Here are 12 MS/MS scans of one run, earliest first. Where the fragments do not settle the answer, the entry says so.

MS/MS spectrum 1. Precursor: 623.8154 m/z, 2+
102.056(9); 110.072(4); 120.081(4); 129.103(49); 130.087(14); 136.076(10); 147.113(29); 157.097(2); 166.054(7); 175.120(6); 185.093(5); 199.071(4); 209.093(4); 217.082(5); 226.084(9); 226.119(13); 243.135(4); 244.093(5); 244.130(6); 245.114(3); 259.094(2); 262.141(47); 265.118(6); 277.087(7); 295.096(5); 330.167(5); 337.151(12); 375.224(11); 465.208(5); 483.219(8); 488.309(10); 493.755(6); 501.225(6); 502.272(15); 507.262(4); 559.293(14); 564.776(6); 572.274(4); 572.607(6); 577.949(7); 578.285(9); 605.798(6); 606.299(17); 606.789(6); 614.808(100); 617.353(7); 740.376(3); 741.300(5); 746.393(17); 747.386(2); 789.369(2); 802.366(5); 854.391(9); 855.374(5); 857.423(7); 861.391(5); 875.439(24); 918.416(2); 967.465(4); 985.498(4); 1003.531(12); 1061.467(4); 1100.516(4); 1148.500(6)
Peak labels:
- y1 +K, 147.113
- y2 +D, 262.141
- y3 +I, 375.224
- y4 +L, 488.309
- y5 +E, 617.353
- y6 +E, 746.393
- y7 +E, 875.439
- y8 +K, 1003.531
- y8++, 502.272
- y9++ +N, 559.293
- b2 +EN, 244.093
- b4 +KE, 501.225
- b8, 985.498
- b9 +D, 1100.516
- y1-H2O, 129.103
- y1-NH3, 130.087
- y2-H2O, 244.130
- y2-NH3, 245.114
- y7-H2O, 857.423
- y8-NH3++, 493.755
- b2-H2O, 226.084
- b4-H2O, 483.219
- b6-H2O, 741.300
- b7-H2O, 854.391
- b7-NH3, 855.374
- b8-H2O, 967.465
- a1, 102.056
- precursor-H2O++, 614.808
- internal EL, 243.135
- internal EE, 259.094
Putative peptide: ENKEEELIDK 99%
Monoisotopic mass: 1245.6089 Da
Precursor error: +5.9 ppm
Intensity explained: 69%
Backbone bonds with an ion: 9 of 9

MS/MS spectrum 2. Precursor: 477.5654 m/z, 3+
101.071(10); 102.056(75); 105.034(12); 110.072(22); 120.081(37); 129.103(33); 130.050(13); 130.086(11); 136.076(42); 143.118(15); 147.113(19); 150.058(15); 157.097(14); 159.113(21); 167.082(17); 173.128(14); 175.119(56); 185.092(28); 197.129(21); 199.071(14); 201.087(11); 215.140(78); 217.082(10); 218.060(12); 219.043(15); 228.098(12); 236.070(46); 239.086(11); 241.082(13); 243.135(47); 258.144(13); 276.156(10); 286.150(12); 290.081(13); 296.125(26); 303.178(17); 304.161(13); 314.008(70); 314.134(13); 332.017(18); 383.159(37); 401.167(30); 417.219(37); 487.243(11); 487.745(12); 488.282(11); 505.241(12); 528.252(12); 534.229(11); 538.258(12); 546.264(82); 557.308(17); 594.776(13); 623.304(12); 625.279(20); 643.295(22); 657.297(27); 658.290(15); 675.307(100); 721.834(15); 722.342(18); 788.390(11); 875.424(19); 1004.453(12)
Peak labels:
- y1 +R, 175.119
- y2 +Q, 303.178
- y3 +N, 417.219
- y4 +E, 546.264
- y5 +E, 675.307
- y6 +L, 788.390
- y7 +S, 875.424
- y10++ +PSE, 594.776
- b2 +LE, 243.135
- b6, 643.295
- y2-NH3, 286.150
- y4-H2O, 528.252
- y5-H2O, 657.297
- b6-H2O, 625.279
- a2, 215.140
- internal EPS-H2O, 296.125
- internal EPS, 314.134
- internal PSES, 401.167
- immonium Q, 101.071
- immonium E, 102.056
Putative peptide: LEPSESLEENQR 99%
Monoisotopic mass: 1429.6685 Da
Precursor error: +4.1 ppm
Intensity explained: 47%
Backbone bonds with an ion: 8 of 11

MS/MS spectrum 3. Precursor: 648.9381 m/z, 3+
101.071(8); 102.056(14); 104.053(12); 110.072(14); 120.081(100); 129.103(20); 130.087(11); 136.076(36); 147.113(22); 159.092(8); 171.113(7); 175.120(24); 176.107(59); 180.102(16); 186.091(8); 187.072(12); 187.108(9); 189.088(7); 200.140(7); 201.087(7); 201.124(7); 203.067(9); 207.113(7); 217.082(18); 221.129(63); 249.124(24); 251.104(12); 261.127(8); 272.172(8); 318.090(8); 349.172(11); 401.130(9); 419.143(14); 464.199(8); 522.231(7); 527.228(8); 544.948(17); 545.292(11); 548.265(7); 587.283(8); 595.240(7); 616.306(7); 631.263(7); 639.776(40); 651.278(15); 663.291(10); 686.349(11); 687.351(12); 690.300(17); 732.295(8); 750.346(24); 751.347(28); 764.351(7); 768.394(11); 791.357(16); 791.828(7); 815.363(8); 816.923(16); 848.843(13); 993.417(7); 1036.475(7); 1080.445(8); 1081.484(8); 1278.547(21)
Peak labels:
- y1 +K, 147.113
- y3 +SD, 349.172
- y4 +D, 464.199
- y5 +M, 595.240
- y6 +H, 732.295
- y8 +FN, 993.417
- y9 +S, 1080.445
- y11 +PT, 1278.547
- y11++, 639.776
- y12++ +T, 690.300
- y15++ +N[Deamidated]SD, 848.843
- b2 +FT, 249.124
- y1-H2O, 129.103
- y1-NH3, 130.087
- y11-NH3++, 631.263
- a2, 221.129
- internal TS, 189.088
- internal N[Deamidated]S, 203.067
- internal TN[Deamidated], 217.082
- internal TN[Deamidated]SD, 419.143
- immonium M, 104.053
- immonium H, 110.072
- immonium F, 120.081
Putative peptide: FTN[Deamidated]SDTPTSFNHMDSDK 99%
Monoisotopic mass: 1943.7843 Da
Precursor error: +4.2 ppm
Intensity explained: 47%
Backbone bonds with an ion: 10 of 16

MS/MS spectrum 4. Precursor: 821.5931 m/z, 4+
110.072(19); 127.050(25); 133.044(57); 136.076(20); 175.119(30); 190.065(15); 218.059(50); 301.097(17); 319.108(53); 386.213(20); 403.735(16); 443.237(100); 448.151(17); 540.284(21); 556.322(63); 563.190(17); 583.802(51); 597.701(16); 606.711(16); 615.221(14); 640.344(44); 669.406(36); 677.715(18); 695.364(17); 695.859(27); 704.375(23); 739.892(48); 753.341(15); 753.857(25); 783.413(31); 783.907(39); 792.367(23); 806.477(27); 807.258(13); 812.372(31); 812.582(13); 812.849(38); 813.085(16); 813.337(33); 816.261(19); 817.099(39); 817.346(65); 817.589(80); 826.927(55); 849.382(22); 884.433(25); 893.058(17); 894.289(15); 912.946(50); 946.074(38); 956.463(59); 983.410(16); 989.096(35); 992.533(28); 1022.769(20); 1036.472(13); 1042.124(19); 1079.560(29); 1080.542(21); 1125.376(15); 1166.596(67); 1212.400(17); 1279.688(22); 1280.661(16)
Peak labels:
- y1 +R, 175.119
- y3 +PN, 386.213
- y4 +G, 443.237
- y5 +L, 556.322
- y6 +L, 669.406
- y7 +H, 806.477
- y7++, 403.735
- y9 +GE, 992.533
- y10 +S, 1079.560
- y10++, 540.284
- y11 +S, 1166.596
- y11++, 583.802
- y12 +L, 1279.688
- y12++, 640.344
- y13++ +Q, 704.375
- y14++ +A, 739.892
- y15++ +S, 783.413
- y16++ +S, 826.927
- y17++ +D, 884.433
- y18++ +G, 912.946
- y19++ +S, 956.463
- y20++ +C[Carbamidomethyl], 1036.472
- y26+++, 946.074
- y27+++ +E, 989.096
- y28+++ +T, 1022.769
- b2 +C[Carbamidomethyl]G, 218.059
- b3 +T, 319.108
- b4 +E, 448.151
- b9, 1125.376
- b9++, 563.190
- b10 +S, 1212.400
- b10++, 606.711
- b14++, 816.261
- y13-H2O++, 695.364
- y13-NH3++, 695.859
- b3-H2O, 301.097
- b10-H2O++, 597.701
- b11-H2O++, 677.715
- b14-H2O++, 807.258
- b16-H2O++, 894.289
- a1, 133.044
- a2, 190.065
- precursor-H2O++++, 817.099
- precursor-NH3++++, 817.346
- immonium H, 110.072
- precursor-NH3++++ M+1, 817.589
Putative peptide: C[Carbamidomethyl]GTEC[Carbamidomethyl]MRDDSC[Carbamidomethyl]SGDSSAQLSSGEHLLGPNR 99%
Monoisotopic mass: 3282.3394 Da
Precursor error: +1.2 ppm
Intensity explained: 79%
Backbone bonds with an ion: 22 of 29

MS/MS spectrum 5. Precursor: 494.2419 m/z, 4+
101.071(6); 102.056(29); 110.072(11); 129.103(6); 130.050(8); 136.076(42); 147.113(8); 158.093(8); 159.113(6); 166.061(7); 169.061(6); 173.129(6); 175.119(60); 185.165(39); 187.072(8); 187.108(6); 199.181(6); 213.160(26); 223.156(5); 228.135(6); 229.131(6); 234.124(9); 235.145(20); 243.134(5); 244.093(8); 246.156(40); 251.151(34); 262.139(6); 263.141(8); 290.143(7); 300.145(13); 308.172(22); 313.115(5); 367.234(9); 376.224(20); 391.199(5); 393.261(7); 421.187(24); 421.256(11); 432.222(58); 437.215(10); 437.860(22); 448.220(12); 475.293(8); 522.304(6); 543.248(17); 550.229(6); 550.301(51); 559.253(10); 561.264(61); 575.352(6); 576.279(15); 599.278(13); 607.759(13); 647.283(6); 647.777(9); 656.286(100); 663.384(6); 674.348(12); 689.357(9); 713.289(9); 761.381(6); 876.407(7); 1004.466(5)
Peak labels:
- y1 +R, 175.119
- y2 +D, 290.143
- y3 +M, 421.187
- y4 +E, 550.229
- y5 +Y, 713.289
- y9++, 607.759
- y10++ +P, 656.286
- y10+++, 437.860
- b2 +LH, 251.151
- b3 +G, 308.172
- b4 +I, 421.256
- b5 +E, 550.301
- b6 +I, 663.384
- y1-NH3, 158.093
- y10-H2O++, 647.283
- y10-NH3++, 647.777
- a2, 223.156
- a4, 393.261
- a5, 522.304
- internal IE, 243.134
- internal HGIE, 437.215
- internal PERTD, 599.278
- immonium E, 102.056
- immonium H, 110.072
- immonium Y, 136.076
Putative peptide: LHGIEIPERTDYEMDR 99%
Monoisotopic mass: 1972.9313 Da
Precursor error: +3.7 ppm
Intensity explained: 50%
Backbone bonds with an ion: 11 of 15
Probably mixed in: VLYVQDSLEGEAR (3+, m/z 493.59): b2 213.160, y2 246.156, b3 376.224, y4 432.222, b4 475.293, y5 561.264, y6 674.348, y7 761.381, y8 876.407, y9 1004.466

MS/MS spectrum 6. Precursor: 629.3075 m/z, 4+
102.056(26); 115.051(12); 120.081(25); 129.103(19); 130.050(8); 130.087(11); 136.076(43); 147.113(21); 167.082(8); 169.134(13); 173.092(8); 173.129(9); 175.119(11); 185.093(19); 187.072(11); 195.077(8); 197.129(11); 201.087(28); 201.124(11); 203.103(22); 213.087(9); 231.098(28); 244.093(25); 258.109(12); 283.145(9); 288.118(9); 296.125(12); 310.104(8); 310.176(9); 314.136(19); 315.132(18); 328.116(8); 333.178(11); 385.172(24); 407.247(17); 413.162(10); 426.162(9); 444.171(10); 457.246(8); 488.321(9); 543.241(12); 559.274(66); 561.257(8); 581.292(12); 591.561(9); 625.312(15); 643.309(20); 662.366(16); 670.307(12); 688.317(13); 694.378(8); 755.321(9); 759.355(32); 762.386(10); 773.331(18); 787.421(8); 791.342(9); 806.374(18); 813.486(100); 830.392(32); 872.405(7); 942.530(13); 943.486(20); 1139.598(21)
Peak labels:
- y1 +K, 147.113
- y3 +AD, 333.178
- y5 +PE, 559.274
- y6 +E, 688.317
- y7 +A, 759.355
- y8 +A, 830.392
- y11 +PVL, 1139.598
- y15++, 762.386
- b2 +TE, 231.098
- b6, 561.257
- b8 +ET, 791.342
- y1-H2O, 129.103
- y1-NH3, 130.087
- y6-H2O, 670.307
- b2-H2O, 213.087
- b3-H2O, 314.136
- b6-H2O, 543.241
- b8-H2O, 773.331
- b9-H2O, 872.405
- a2, 203.103
- internal ETG, 288.118
- internal PSEA, 385.172
- internal PSEAPV, 581.292
- immonium E, 102.056
Putative peptide: TETGATETVTPSEAPVLAAEPEADK 99%
Monoisotopic mass: 2513.2021 Da
Precursor error: -0.5 ppm
Intensity explained: 42%
Backbone bonds with an ion: 11 of 24

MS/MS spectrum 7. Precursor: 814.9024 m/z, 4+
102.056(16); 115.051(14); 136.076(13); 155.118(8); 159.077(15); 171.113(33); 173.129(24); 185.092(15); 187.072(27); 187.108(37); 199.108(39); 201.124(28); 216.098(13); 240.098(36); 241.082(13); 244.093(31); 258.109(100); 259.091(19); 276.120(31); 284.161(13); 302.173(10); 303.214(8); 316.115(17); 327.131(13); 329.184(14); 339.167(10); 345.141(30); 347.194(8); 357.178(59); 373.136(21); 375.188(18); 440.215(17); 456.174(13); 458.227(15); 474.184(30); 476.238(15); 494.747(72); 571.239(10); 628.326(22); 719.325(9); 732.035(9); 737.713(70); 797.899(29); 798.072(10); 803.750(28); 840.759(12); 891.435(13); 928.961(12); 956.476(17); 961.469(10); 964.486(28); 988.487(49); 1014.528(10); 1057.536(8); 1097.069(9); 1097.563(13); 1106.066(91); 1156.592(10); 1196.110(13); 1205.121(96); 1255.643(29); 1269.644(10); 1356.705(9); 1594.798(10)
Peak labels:
- y2 +RK, 303.214
- y7, 891.435
- y8 +P, 988.487
- y8++, 494.747
- y11 +PGL, 1255.643
- y11++, 628.326
- y12 +T, 1356.705
- y14 +HT, 1594.798
- y14++, 797.899
- y16++ +YV, 928.961
- y17++ +A, 964.486
- y19++ +SV, 1057.536
- y20++ +P, 1106.066
- y20+++, 737.713
- y21++ +T, 1156.592
- y22++ +P, 1205.121
- y22+++, 803.750
- y23++ +E, 1269.644
- y27+++, 961.469
- b3 +SST, 276.120
- b4 +V, 375.188
- b5 +T, 476.238
- b8 +GGE, 719.325
- y20-H2O++, 1097.069
- y20-NH3++, 1097.563
- y22-H2O++, 1196.110
- b3-H2O, 258.109
- b4-H2O, 357.178
- b5-H2O, 458.227
- a4, 347.194
- internal GG, 115.051
- internal TG, 159.077
- internal VA, 171.113
- internal TV-CO, 173.129
- internal PS, 185.092
- internal GE, 187.072
- internal SV, 187.108
- internal PT, 199.108
- internal TV, 201.124
- internal TGG, 216.098
- internal EE-H2O, 241.082
- internal GGE, 244.093
- internal EE, 259.091
- internal PSV, 284.161
- internal TVT, 302.173
- internal GEE, 316.115
- internal TGGE, 345.141
- internal GGEE, 373.136
- immonium E, 102.056
- immonium Y, 136.076
Putative peptide: SSTVTGGEEPTPSVAYVHTTPGLPSGWEERK 99%
Monoisotopic mass: 3255.5684 Da
Precursor error: +3.7 ppm
Intensity explained: 86%
Backbone bonds with an ion: 16 of 30

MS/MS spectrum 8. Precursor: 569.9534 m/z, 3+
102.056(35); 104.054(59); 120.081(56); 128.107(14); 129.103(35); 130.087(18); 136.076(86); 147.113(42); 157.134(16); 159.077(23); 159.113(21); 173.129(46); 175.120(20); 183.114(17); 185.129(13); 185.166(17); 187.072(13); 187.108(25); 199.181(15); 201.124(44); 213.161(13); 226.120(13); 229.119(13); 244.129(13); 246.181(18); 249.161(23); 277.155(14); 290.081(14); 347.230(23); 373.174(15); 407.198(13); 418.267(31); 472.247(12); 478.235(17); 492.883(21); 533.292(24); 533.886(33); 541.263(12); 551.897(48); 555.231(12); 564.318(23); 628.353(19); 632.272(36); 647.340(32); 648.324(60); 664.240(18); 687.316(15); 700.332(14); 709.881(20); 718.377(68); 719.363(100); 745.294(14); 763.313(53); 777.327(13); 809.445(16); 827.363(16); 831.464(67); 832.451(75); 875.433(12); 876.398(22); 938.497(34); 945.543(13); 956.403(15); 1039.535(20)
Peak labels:
- y1 +K, 147.113
- y2 +V, 246.181
- y3 +T, 347.230
- y4 +A, 418.267
- y5 +D, 533.292
- y6 +N[Deamidated], 648.324
- y7 +A, 719.363
- y8 +I, 832.451
- b2 +VS, 187.108
- b3 +G, 244.129
- b5 +VE, 472.247
- b6 +C[Carbamidomethyl], 632.272
- b7 +M, 763.313
- b8 +I, 876.398
- y1-H2O, 129.103
- y1-NH3, 130.087
- y4-NH3++, 201.124
- b3-H2O, 226.120
- a2, 159.113
- internal IA-CO, 157.134
- internal AN[Deamidated]-CO, 159.077
- internal IA, 185.129
- internal AN[Deamidated], 187.072
- internal VE, 229.119
- internal EC[Carbamidomethyl], 290.081
- internal SGVE, 373.174
- immonium E, 102.056
- immonium M, 104.054
Putative peptide: VSGVEC[Carbamidomethyl]MIIAN[Deamidated]DATVK 50%; alternatively VSGVEC[Carbamidomethyl]MIIANDATVK isolated at M+1 35%
The 1 Da shift has two readings: isotope or deamidation.

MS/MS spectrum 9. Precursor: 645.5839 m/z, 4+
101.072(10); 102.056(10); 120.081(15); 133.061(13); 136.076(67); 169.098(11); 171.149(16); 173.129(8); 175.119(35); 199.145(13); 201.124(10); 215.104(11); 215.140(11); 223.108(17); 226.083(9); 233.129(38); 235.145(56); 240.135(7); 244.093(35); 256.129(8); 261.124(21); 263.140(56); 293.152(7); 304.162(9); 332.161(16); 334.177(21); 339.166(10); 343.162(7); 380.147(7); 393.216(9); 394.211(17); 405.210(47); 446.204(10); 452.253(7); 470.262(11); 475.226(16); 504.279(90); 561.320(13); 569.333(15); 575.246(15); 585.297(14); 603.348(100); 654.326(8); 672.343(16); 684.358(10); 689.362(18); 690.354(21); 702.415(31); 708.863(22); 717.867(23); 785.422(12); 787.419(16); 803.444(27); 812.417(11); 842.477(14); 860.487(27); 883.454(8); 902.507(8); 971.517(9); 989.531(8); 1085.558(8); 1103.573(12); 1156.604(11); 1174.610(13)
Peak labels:
- y1 +R, 175.119
- y2 +E, 304.162
- y3 +T, 405.210
- y4 +V, 504.279
- y5 +V, 603.348
- y6 +V, 702.415
- y8 +GT, 860.487
- y9 +E, 989.531
- y10 +N, 1103.573
- y11 +A, 1174.610
- y13++ +PY, 717.867
- b2 +VY, 263.140
- b3 +A, 334.177
- b7, 690.354
- b9 +LV, 902.507
- y8-H2O, 842.477
- y9-H2O, 971.517
- y10-H2O, 1085.558
- y11-H2O, 1156.604
- y13-H2O++, 708.863
- b7-H2O, 672.343
- b8-H2O, 785.422
- a2, 235.145
- internal AP, 169.098
- internal VV-CO, 171.149
- internal TV-CO, 173.129
- internal VV, 199.145
- internal TV, 201.124
- internal VD, 215.104
- internal TL, 215.140
- internal PY-CO, 233.129
- internal APA, 240.135
- internal DQ, 244.093
- internal PAS, 256.129
- internal PY, 261.124
- internal YAP, 332.161
- internal VDQ, 343.162
- internal PYAN, 446.204
- internal PASTL, 470.262
- internal PASTLV, 569.333
- internal PYANE, 575.246
- immonium Q, 101.072
- immonium E, 102.056
- immonium Y, 136.076
Putative peptide: VYAPASTLVDQPYANEGTVVVTER 99%
Monoisotopic mass: 2578.2915 Da
Precursor error: +5.8 ppm
Intensity explained: 80%
Backbone bonds with an ion: 15 of 23

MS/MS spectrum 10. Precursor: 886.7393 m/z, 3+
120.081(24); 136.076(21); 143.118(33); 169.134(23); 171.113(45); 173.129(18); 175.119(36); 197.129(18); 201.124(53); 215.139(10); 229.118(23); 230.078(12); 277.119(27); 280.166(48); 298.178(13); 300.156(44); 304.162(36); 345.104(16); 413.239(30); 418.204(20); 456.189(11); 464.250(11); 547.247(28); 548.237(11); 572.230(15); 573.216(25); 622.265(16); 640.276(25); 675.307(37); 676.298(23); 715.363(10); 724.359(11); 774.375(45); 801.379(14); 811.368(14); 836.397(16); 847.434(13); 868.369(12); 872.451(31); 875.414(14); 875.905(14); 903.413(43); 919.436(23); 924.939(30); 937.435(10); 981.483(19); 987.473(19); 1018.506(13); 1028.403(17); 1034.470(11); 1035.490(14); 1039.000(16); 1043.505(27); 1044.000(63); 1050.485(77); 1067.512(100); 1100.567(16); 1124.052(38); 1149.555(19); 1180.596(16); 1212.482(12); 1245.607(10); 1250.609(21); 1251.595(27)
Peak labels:
- y1 +R, 175.119
- y2 +E, 304.162
- y3 +N, 418.204
- y4 +E, 547.247
- y5 +Q, 675.307
- y6 +V, 774.375
- y7 +E, 903.413
- y8 +F, 1050.485
- y9 +V, 1149.555
- y10 +T, 1250.609
- y18++, 1043.505
- b2 +DI, 229.118
- b5 +N[Deamidated]DN, 573.216
- b8 +PPT, 868.369
- b9 +C[Carbamidomethyl], 1028.403
- b11 +PS, 1212.482
- y16-H2O++, 937.435
- a2, 201.124
- internal PVT-H2O, 280.166
- internal PVT, 298.178
- internal N[Deamidated]DN, 345.104
- internal PPTC[Carbamidomethyl], 456.189
- internal PPTC[Carbamidomethyl]PS, 640.276
- immonium F, 120.081
- y18++ M+1, 1044.000
Putative peptide: DIN[Deamidated]DNPPTC[Carbamidomethyl]PSPVTVFEVQENER 50%; alternatively DINDN[Deamidated]PPTC[Carbamidomethyl]PSPVTVFEVQENER 50%
The site of the modification is ambiguous.

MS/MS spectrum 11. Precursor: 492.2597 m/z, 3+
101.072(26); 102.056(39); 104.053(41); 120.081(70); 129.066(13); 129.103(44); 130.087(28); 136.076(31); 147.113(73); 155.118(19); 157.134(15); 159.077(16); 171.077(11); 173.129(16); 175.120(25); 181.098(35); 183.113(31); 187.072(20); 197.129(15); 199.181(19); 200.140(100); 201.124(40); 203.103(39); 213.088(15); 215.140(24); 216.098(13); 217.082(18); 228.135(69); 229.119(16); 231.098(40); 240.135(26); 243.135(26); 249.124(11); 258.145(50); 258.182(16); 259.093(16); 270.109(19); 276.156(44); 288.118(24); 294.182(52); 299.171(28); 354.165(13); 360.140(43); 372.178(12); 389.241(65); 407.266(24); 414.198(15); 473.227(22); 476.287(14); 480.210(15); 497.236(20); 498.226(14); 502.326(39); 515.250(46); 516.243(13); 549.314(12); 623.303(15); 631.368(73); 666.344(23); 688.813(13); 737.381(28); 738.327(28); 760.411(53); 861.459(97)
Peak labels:
- y1 +K, 147.113
- y2 +E, 276.156
- y3 +L, 389.241
- y4 +I, 502.326
- y5 +E, 631.368
- y6 +E, 760.411
- y7 +T, 861.459
- b2 +NL, 228.135
- b3 +A, 299.171
- b4 +N[Deamidated], 414.198
- b5 +T, 515.250
- y1-H2O, 129.103
- y1-NH3, 130.087
- y2-H2O, 258.145
- b5-H2O, 497.236
- b5-NH3, 498.226
- a2, 200.140
- internal AN[Deamidated]-CO, 159.077
- internal TV-CO, 173.129
- internal TV-H2O, 183.113
- internal AN[Deamidated], 187.072
- internal TV, 201.124
- internal TE-CO, 203.103
- internal TE-H2O, 213.088
- internal EI-CO, 215.140
- internal N[Deamidated]T, 217.082
- internal TE, 231.098
- internal EI, 243.135
- internal EE, 259.093
- internal AN[Deamidated]T-H2O, 270.109
- internal AN[Deamidated]T, 288.118
- internal EEI-H2O, 354.165
- internal TEE, 360.140
- internal EEI, 372.178
- internal TEEI, 473.227
- immonium E, 102.056
Putative peptide: NLAN[Deamidated]TVTEEILEK 85%; alternatively N[Deamidated]LANTVTEEILEK 15%
The site of the modification is ambiguous.
Monoisotopic mass: 1473.7563 Da
Precursor error: +0.7 ppm
Intensity explained: 68%
Backbone bonds with an ion: 11 of 12

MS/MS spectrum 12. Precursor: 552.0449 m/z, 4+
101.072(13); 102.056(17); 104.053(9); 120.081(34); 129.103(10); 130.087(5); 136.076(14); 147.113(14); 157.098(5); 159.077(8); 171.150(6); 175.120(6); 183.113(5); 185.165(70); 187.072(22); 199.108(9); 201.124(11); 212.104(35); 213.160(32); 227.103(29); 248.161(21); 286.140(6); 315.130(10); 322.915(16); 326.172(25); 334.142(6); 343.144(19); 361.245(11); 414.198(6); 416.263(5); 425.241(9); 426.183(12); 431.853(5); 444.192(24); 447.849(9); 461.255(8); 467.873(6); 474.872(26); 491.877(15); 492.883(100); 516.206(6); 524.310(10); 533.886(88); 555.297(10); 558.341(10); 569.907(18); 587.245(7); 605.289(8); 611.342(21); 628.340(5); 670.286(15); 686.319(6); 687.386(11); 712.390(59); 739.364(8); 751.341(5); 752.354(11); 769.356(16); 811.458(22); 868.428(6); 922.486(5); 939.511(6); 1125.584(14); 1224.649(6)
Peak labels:
- y1 +K, 147.113
- y2 +T, 248.161
- y3 +L, 361.245
- y4 +Y, 524.310
- y5 +S, 611.342
- y6 +T, 712.390
- y7 +V, 811.458
- y8 +Q, 939.511
- y10 +GE, 1125.584
- y11 +V, 1224.649
- b2 +LV, 213.160
- b5 +PNM, 555.297
- y1-H2O, 129.103
- y1-NH3, 130.087
- y8-NH3, 922.486
- y8-H2O++, 461.255
- a2, 185.165
- internal VGE, 286.140
- internal GEQ, 315.130
- internal PEV, 326.172
- internal PNM, 343.144
- internal VGEQ, 414.198
- internal PEVV, 425.241
- internal PNMT, 444.192
- internal PNMTPE, 670.286
- immonium Q, 101.072
- immonium E, 102.056
- immonium M, 104.053
- immonium Y, 136.076
Putative peptide: LVPNMTPEVVGEQVTSYLTK 99%
Monoisotopic mass: 2204.1399 Da
Precursor error: +4.8 ppm
Intensity explained: 46%
Backbone bonds with an ion: 12 of 19

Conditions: organism=Homo sapiens. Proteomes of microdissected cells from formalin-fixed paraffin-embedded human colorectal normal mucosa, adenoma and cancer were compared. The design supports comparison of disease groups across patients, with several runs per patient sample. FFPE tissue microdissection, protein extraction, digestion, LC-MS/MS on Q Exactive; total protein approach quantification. Sample details: material: colorectal tissue, microdissected cells (FFPE); clinical group: adenoma. Enzyme: trypsin. Dissociation method: HCD.